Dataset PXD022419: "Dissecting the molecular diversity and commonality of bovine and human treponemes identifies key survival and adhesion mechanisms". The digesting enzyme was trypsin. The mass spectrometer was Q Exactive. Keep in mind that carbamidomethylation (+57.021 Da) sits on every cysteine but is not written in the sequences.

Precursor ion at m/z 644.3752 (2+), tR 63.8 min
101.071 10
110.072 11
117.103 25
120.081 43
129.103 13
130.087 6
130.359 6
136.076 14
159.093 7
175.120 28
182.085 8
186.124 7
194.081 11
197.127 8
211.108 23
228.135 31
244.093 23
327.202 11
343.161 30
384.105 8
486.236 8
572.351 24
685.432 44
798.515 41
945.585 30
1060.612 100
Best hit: VQDFLLNVLAR (confident)
Modified residues: none; Bond coverage: 6 of 10; From protein: Uncharacterized protein (TPE_0361, S5ZJX1); Observed mass: 1286.736 Da
Labelled peaks: 175.12 = y1, 572.35 = y5, 685.43 = y6, 798.52 = y7, 945.59 = y8, 1060.61 = y9, 228.14 = b2, 343.16 = b3, 211.11 = b2-NH3, 244.09 = int(QD), 327.20 = int(LNV), 101.07 = Imm-Q, 120.08 = Imm-F